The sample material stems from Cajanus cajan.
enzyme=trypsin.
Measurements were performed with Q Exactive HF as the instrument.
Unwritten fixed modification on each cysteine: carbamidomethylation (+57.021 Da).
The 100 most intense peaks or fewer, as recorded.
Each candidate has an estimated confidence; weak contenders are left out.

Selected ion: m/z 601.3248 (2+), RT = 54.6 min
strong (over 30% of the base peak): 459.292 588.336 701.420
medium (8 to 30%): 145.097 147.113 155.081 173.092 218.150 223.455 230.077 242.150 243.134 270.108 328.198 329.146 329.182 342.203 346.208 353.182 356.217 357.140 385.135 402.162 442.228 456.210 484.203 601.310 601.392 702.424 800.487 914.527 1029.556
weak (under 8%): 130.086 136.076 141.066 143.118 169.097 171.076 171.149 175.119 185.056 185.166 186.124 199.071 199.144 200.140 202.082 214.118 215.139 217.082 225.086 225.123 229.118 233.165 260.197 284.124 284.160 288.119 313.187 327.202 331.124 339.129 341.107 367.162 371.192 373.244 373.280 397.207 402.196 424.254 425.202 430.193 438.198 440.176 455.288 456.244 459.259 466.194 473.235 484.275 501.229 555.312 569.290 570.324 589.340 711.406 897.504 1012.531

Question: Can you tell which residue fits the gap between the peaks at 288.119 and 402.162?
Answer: With a residue mass of 114.043, asparagine (N) matches the gap of 114.043.

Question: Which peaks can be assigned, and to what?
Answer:
mz,ion
147.113,y1 +K
218.150,y2 +A
346.208,y3 +Q
459.292,y4 +L
588.336,y5 +E
701.420,y6 +L
800.487,y7 +V
914.527,y8 +N
1029.556,y9 +D
173.092,b2 +AT
288.119,b3 +D
402.162,b4 +N
501.229,b5 +V
130.086,y1-NH3
200.140,y2-H2O
328.198,y3-H2O
329.182,y3-NH3
570.324,y5-H2O
897.504,y8-NH3
1012.531,y9-NH3
155.081,b2-H2O
270.108,b3-H2O
385.135,b4-NH3
484.203,b5-NH3
145.097,a2
473.235,a5
186.124,int NV-CO
199.071,int TD-H2O
202.082,int DN-CO
214.118,int NV
215.139,int LE-CO
217.082,int TD
225.123,int LE-H2O
230.077,int DN
242.150,int LQ
243.134,int LE
313.187,int LQA
327.202,int NVL
329.146,int DNV
331.124,int TDN
342.203,int VLE
353.182,int ELQ-H2O
356.217,int LEL
371.192,int ELQ
430.193,int TDNV
442.228,int DNVL
455.288,int VLEL
456.244,int NVLE
484.275,int LELQ
589.340,y5 isotope
702.424,y6 isotope

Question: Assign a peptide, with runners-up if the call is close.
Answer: ATDNVLELQAK
Chance of being right: 0.99
Other contenders: -

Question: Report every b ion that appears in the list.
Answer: b2, b3, b4 and b5.

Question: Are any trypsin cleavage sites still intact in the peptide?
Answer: No, none.

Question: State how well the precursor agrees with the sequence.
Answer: Using the theoretical m/z of 601.3248, one obtains an error of 0.0 ppm.